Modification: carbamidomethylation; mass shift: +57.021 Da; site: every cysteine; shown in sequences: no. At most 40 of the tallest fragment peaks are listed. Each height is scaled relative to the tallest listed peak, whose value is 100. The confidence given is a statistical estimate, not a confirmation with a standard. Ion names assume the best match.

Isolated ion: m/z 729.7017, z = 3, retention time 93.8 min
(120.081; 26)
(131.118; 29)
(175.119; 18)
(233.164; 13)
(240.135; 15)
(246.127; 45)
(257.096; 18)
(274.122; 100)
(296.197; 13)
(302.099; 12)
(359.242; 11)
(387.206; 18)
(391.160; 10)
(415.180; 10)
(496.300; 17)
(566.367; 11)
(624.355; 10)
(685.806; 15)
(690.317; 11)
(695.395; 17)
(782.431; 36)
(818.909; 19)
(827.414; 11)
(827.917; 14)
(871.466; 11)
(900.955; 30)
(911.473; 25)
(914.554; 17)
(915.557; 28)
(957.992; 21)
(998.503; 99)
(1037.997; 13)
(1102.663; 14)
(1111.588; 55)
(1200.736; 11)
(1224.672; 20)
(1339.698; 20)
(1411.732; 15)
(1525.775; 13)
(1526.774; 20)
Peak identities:
| m/z | ion |
|---|---|
| 120.08 | imm F |
| 175.12 | y1 |
| 246.13 | a2 |
| 274.12 | b2 |
| 302.10 | DAD internal |
| 359.24 | y3 |
| 387.21 | b3 |
| 391.16 | FQD internal |
| 496.30 | y4 |
| 624.36 | y5 |
| 695.40 | y6 |
| 782.43 | y7 |
| 818.91 | y15-NH3++ |
| 827.41 | y15++ |
| 827.92 | y15++ isotope |
| 900.96 | y16++ |
| 911.47 | y8 |
| 998.50 | y9 |
| 1111.59 | y10 |
| 1224.67 | y11 |
| 1339.70 | y12 |
| 1525.78 | y14 |
| 1526.77 | y14 isotope |
Possible identities:
* ICIFQDADLLSESAQHALR (confidence 99%)
Monoisotopic mass: 2186.0790 Da; Precursor error: +1.9 ppm; Share of listed intensity explained: 71%; Backbone bonds with an ion: 15 of 18; Protein: Replication factor C subunit 5, putative (TGME49_273950, A0A125YX48); Organism: Toxoplasma gondii; Precursor neutral mass: 2186.083 Da

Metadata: Origin (species): Toxoplasma gondii ME49. Sample details: strain: ME49; extract: in-gel tryptic digest. Protease for the digest: trypsin. Data acquired on Orbitrap Eclipse.